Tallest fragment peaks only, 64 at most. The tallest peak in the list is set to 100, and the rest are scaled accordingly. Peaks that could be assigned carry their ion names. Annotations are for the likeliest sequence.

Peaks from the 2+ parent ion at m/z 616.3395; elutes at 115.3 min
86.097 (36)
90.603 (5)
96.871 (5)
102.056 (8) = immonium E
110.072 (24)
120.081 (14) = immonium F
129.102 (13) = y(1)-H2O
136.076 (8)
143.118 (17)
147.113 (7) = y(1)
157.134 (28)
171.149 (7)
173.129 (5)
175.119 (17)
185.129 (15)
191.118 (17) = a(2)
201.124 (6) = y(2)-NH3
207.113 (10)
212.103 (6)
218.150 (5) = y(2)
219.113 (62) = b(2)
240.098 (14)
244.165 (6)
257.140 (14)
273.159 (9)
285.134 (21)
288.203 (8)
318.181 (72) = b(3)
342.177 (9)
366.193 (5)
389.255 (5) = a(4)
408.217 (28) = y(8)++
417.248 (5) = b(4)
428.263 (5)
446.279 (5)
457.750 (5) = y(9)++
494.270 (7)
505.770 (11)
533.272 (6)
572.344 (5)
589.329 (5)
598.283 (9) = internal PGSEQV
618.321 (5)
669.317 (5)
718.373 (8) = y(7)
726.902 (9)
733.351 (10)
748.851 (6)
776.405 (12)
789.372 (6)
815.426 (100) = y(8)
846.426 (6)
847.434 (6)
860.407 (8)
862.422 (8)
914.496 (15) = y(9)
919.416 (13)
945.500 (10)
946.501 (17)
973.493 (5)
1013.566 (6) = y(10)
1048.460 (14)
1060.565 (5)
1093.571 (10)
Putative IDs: {"AFVVPGSEQVAK": 0.99}
Mods: none; Precursor error: +2.9 ppm; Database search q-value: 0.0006; Observed mass: 1230.664 Da; Residues the ladder does not order: A1-F2, G6-V10
Likely co-fragmented peptide: HFVLDGDASLR [z=2] - 175.119 -> y(1), 285.134 -> b(2), 288.203 -> y(2), 618.321 -> y(6), 733.351 -> y(7), 846.426 -> y(8), 945.500 -> y(9)

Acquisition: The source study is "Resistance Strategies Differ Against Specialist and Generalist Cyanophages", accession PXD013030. Conditions of this sample: organism: Synechococcus; treatment: cyanophage infection. The sample was digested using trypsin. Precursors were fragmented using HCD; instrument: Q Exactive.